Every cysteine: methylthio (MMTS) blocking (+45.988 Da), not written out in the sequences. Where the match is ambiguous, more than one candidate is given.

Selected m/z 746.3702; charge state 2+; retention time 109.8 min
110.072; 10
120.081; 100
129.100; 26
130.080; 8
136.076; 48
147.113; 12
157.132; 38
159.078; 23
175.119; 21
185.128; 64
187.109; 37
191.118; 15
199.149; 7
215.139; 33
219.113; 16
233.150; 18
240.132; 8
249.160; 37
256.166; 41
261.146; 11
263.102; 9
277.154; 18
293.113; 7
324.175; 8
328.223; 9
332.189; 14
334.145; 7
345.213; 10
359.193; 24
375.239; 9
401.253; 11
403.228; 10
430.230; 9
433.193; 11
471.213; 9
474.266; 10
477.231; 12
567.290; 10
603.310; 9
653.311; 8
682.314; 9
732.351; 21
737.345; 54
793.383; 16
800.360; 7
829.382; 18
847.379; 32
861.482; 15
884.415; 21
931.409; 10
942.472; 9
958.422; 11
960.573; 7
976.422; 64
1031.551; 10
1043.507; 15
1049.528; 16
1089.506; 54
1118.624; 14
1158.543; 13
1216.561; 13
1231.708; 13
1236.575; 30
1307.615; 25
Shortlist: {"ALAFLEDEEEAVR": "very strong"}
Theoretical neutral mass: 1490.7253 Da; Precursor mass error: +0.4 ppm; Intensity explained: 42%; Measured neutral mass: 1490.726 Da; Order not fixed by the main ion series: A1-L2, E10-V12
Explained peaks: imm F 120.081 | a2 157.132 | y1 175.119 | b2 185.128 | int(AF-CO) 191.118 | int(AF) 219.113 | b3 256.166 | y4 474.266 | y5 603.310 | y6 732.351 | y7 847.379 | y8 976.422 | y9 1089.506 | y10 1236.575 | y11 1307.615
Probable co-eluting peptide: DAFDTLFDHAPDK [z=2] - y1 147.113 | y3 359.193 | y4 430.230 | y5 567.290 | y6 682.314 | y7 829.382 | y8 942.472 | y10 1158.543

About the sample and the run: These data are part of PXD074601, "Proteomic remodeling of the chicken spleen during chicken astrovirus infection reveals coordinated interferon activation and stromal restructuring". The biological material was derived from Gallus gallus. The study asks how chicken astrovirus infection, linked to white chick syndrome, changes the spleen proteome. Twenty-one-day-old specific-pathogen-free White Leghorn chickens were orally infected with the virus or given PBS, and spleens taken 4 days later were compared by label-free quantitative proteomics and integrated with earlier RNA-seq data. Recorded for this sample: strain: specific-pathogen-free White Leghorn; material: spleen; time: 4 days post-infection. Digested with trypsin. Recorded on Q Exactive.